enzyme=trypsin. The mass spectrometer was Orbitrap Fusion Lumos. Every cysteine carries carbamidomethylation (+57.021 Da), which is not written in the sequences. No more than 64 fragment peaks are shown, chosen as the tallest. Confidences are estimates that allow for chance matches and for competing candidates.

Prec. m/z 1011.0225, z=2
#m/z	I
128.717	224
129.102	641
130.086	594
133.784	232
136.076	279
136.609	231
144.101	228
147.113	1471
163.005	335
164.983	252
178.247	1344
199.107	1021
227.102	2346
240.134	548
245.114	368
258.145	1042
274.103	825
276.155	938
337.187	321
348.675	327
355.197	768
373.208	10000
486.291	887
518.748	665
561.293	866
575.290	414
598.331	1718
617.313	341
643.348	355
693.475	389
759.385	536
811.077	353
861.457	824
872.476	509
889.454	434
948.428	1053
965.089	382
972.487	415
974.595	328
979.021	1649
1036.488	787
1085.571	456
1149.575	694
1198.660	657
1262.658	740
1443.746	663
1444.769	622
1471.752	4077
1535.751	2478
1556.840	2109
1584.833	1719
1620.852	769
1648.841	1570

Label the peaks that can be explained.
147.113 y1 +K
276.155 y2 +E
373.208 y3 +P
486.291 y4 +I
759.385 y7 +SGE
872.476 y8 +L
598.331 b5
889.454 b7 +QY
1036.488 b8 +M(ox)
518.748 b8++
1149.575 b9 +I
575.290 b9++
1262.658 b10 +L
1535.751 b13 +SGE
1648.841 b14 +I
129.102 y1-H2O
130.086 y1-NH3
258.145 y2-H2O
355.197 y3-H2O
972.487 b8-CH4SO
1085.571 b9-CH4SO
1198.660 b10-CH4SO
1471.752 b13-CH4SO
1584.833 b14-CH4SO
861.457 a7
1620.852 a14
979.021 precursor-CH4SO++
199.107 PE-CO internal
227.102 PE internal
274.103 SGE internal
136.076 imm Y

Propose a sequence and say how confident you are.
INRVDQYM(ox)ILSGEIPEK, 0.99

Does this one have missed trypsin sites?
1, on the C-terminal side of R3.

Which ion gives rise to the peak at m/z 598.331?
Peak at m/z 598.331, assigned b5: the first 5 residues (INRVD), charge 1+.

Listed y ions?
y1, y2, y3, y4, y7 and y8.